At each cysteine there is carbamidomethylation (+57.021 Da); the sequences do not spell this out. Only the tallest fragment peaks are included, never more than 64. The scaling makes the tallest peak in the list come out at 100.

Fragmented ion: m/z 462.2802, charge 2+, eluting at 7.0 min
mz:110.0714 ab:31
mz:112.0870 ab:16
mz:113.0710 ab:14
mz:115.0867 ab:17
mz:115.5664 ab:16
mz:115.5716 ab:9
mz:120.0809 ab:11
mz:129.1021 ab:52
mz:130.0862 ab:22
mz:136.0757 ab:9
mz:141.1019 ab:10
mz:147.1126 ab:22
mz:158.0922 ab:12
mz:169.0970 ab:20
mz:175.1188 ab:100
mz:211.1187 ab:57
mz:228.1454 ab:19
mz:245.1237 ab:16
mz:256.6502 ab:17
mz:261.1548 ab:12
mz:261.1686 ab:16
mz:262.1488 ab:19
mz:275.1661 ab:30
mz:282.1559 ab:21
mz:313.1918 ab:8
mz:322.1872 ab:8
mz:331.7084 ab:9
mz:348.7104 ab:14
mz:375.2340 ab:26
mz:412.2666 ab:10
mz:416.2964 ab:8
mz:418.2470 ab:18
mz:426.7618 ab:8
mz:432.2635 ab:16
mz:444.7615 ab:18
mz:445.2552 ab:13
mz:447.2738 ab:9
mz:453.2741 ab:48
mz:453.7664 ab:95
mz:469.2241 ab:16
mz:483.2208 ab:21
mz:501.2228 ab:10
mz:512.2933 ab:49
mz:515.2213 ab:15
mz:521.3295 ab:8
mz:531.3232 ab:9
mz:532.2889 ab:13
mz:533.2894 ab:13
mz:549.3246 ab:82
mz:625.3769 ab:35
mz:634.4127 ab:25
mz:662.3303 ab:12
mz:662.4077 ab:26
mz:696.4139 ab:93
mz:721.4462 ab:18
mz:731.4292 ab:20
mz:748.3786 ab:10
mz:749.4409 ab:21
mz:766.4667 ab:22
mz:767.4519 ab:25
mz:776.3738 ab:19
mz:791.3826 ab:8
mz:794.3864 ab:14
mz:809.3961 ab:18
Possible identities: {"ARALHISR": 0.99}
Error: -0.3 ppm | Matched intensity: 65% | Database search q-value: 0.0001 | Species: Homo sapiens | Observed mass: 922.546 Da
Ions assigned: {"110.07": "Imm-H", "112.09": "Imm-R-NH3", "158.09": "y1-NH3", "175.12": "y1", "211.12": "b2-NH3", "228.15": "b2", "245.12": "y2-NH3", "256.65": "y4²⁺", "262.15": "y2", "275.17": "b5²⁺", "282.16": "b3-NH3", "313.19": "y5²⁺", "322.19": "internal ALH", "331.71": "b6²⁺", "348.71": "y6²⁺", "375.23": "y3", "412.27": "b4", "418.25": "y7-NH3²⁺", "426.76": "y7²⁺", "453.27": "parent-H2O²⁺", "453.77": "parent-NH3²⁺", "512.29": "y4", "521.33": "a5", "549.32": "b5", "625.38": "y5", "634.41": "a6", "662.41": "b6", "696.41": "y6", "721.45": "a7", "731.43": "b7-H2O", "749.44": "b7"}

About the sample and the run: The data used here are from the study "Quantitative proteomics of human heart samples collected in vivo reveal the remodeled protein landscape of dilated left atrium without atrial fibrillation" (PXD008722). The analysed material came from Homo sapiens. Sample conditions: material: right atrium biopsy; clinical group: mitral valve regurgitation; fraction: 10. The peptides result from digestion with trypsin. Fragmentation was carried out by HCD, with Q Exactive as the instrument.